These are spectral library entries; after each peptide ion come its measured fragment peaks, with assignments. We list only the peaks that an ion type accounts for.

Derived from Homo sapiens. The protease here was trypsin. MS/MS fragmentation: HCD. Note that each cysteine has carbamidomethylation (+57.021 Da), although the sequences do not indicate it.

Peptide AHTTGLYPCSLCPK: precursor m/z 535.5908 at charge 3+
BEGIN PEAKS
	129.103 | 0.12 [y(1)-H2O]
	130.086 | 0.07 [y(1)-NH3]
	133.044 | 0.04 [immonium C(cam)]
	136.076 | 0.98 [immonium Y]
	147.113 | 0.12 [y(1)]
	209.104 | 0.15 [b(2)]
	226.155 | 0.06 [y(2)-H2O]
	230.096 | 0.12 [internal PC-CO]
	244.165 | 0.22 [y(2)]
	258.091 | 0.15 [internal PC]
	310.150 | 0.05 [b(3)]
	343.144 | 0.04 [internal CSL-H2O]
	345.124 | 0.06 [internal PCS]
	361.154 | 0.07 [internal CSL]
	404.197 | 0.18 [y(3)]
	431.202 | 0.68 [y(7) 2+]
	450.210 | 0.10 [b(5)-H2O]
	458.207 | 0.06 [internal PCSL]
	468.220 | 0.18 [b(5)]
	517.283 | 0.10 [y(4)]
	521.186 | 0.05 [internal CSLC]
	553.309 | 0.24 [a(6)]
	563.294 | 0.38 [b(6)-H2O]
	581.305 | 0.82 [b(6)]
	604.312 | 0.39 [y(5)]
	618.241 | 0.12 [internal PCSLC]
	716.375 | 0.11 [a(7)]
	726.354 | 0.16 [b(7)-H2O]
	744.369 | 0.27 [b(7)]
	764.343 | 0.58 [y(6)]
	843.393 | 0.04 [y(7)-H2O]
	861.396 | 1.00 [y(7)]
END PEAKS
Probability: 0.99

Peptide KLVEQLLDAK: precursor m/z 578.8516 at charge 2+
BEGIN PEAKS
	129.102 | 1.00 [y(1)-H2O]
	130.086 | 0.12 [y(1)-NH3]
	147.113 | 0.27 [y(1)]
	200.139 | 0.24 [y(2)-H2O]
	201.123 | 0.05 [y(2)-NH3]
	218.150 | 0.73 [y(2)]
	224.175 | 0.08 [b(2)-H2O]
	242.185 | 0.10 [b(2)]
	323.243 | 0.07 [b(3)-H2O]
	333.176 | 0.18 [y(3)]
	341.255 | 0.10 [b(3)]
	356.220 | 0.16 [b(6) 2+]
	357.176 | 0.07 [internal VEQ]
	446.258 | 0.09 [y(4)]
	570.338 | 0.21 [parent-NH3 2+]
	687.405 | 0.13 [y(6)]
	711.438 | 0.04 [b(6)]
	798.433 | 0.04 [y(7)-H2O]
	816.444 | 0.27 [y(7)]
	824.524 | 0.08 [b(7)]
	915.514 | 0.69 [y(8)]
	939.552 | 0.47 [b(8)]
	1010.585 | 0.10 [b(9)]
	1028.598 | 0.41 [y(9)]
END PEAKS
Probability: 0.99